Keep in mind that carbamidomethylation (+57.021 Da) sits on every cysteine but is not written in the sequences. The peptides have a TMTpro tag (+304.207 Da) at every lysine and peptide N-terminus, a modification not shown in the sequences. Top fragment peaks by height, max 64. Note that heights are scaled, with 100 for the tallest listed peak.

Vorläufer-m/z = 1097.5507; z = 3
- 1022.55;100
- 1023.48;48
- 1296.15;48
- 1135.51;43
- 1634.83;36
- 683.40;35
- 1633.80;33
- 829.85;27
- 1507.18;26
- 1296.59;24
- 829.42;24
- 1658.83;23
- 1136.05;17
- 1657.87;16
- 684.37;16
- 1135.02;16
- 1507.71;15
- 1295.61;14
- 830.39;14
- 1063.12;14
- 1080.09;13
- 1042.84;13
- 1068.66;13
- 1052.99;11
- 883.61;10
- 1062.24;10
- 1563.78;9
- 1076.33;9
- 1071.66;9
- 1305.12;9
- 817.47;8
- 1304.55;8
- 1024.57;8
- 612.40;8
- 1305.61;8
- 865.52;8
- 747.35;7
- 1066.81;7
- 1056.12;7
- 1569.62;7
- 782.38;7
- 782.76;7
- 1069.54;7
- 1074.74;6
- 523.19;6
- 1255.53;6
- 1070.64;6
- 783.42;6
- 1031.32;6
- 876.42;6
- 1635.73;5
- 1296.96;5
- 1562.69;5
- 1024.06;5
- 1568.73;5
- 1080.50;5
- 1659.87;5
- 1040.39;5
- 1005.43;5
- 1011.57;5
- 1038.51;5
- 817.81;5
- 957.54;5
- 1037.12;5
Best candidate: DTECLVPQDSLAPGGSGAYGGATVPHAVIF
Estimated probability: 90%
Mods: only the fixed ones
Precursor error: +1.6 ppm
Backbone bonds with an ion: 9 of 29
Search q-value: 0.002
Protein: Secreted protein (KY5_0320, A0A291Q1G6)
Position in protein: 79-108
Protein's organism: Streptomyces formicae
Measured neutral mass: 3289.630 Da
Assignments: 683.40: y6, 684.37: y6 13C, 817.47: b12^2, 829.85: y18^2, 883.61: y8, 957.54: b16-18^2, 1011.57: y10, 1022.55: b6 or y22^2, 1068.66: y11, 1069.54: y11 13C, 1135.51: y24^2, 1295.61: b24-18^2, 1305.12: b24^2, 1507.18: b28^2, 1562.69: b11, 1563.78: b29^2, 1633.80: b12, 1634.83: b12 13C, 1657.87: y18

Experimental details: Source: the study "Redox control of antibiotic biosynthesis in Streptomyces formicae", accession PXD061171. This one is from Streptomyces formicae. Peptides were generated by digestion with trypsin. The measurements used Orbitrap Eclipse as the mass spectrometer and CID for fragmentation. Fragment masses are of low resolution, good to about 0.5 m/z.